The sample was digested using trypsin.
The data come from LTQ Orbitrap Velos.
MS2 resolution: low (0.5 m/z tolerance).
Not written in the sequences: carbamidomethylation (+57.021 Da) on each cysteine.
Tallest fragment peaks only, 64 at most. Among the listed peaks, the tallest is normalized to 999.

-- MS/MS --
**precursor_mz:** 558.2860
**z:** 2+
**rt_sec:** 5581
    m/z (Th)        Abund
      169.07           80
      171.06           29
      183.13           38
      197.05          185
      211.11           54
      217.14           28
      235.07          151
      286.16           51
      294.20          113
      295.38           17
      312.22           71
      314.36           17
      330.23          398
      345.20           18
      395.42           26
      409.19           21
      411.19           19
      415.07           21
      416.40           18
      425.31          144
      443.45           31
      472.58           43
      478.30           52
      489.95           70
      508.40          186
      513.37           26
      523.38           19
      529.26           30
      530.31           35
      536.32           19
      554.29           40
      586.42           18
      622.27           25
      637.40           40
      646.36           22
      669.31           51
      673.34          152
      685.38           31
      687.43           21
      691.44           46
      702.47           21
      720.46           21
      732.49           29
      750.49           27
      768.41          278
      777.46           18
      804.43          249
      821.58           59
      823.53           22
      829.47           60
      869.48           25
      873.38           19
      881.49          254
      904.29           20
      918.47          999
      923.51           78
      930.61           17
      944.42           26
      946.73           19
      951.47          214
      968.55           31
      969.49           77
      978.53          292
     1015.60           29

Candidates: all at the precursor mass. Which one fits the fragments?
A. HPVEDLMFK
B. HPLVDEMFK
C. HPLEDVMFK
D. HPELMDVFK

B - HPLVDEMFK. Matched ions (b and y): 8 for A, 11 for B, 9 for C and 7 for D.

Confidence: very high
Peak identities: 294.20: y2; 425.31: y3; 554.29: y4; 669.31: y5; 768.41: y6; 881.49: y7; 978.53: y8; 489.95: y8^2+; 235.07: b2; 691.44: b6; 969.49: b8; 536.32: y4-H2O; 217.14: b2-H2O; 330.23: b3-H2O; 673.34: b6-H2O; 804.43: b7-H2O; 951.47: b8-H2O